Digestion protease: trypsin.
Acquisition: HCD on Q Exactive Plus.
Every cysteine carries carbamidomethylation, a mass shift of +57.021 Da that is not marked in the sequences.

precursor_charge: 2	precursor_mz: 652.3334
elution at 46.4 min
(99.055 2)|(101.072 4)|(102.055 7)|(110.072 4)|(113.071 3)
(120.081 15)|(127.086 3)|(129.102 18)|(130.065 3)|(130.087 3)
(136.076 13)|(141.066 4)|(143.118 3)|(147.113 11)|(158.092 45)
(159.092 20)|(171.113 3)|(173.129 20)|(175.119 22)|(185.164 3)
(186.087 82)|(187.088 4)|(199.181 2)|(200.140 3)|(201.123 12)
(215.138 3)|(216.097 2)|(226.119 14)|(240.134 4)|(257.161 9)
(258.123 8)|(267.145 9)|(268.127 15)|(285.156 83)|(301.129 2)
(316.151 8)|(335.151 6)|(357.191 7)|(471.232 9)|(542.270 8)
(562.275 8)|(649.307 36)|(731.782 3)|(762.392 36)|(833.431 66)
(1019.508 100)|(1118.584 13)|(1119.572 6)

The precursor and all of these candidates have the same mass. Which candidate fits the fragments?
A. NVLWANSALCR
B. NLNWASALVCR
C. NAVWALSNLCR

Option: C; peptide: NAVWALSNLCR. Matches among the b and y ions: 2 for A, 2 for B and 12 for C.

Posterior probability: 0.99
Fragment matches:
175.119 y1
335.151 y2
562.275 y4
649.307 y5
762.392 y6
833.431 y7
1019.508 y8
1118.584 y9
186.087 b2
285.156 b3
471.232 b4
542.270 b5
316.151 y5-H2O(2+)
267.145 b3-H2O
268.127 b3-NH3
158.092 a2
257.161 a3
143.118 int AV-CO
171.113 int AV
173.129 int LS-CO
201.123 int LS
258.123 int WA
357.191 int AVW
159.092 immonium W
187.088 b2 isotope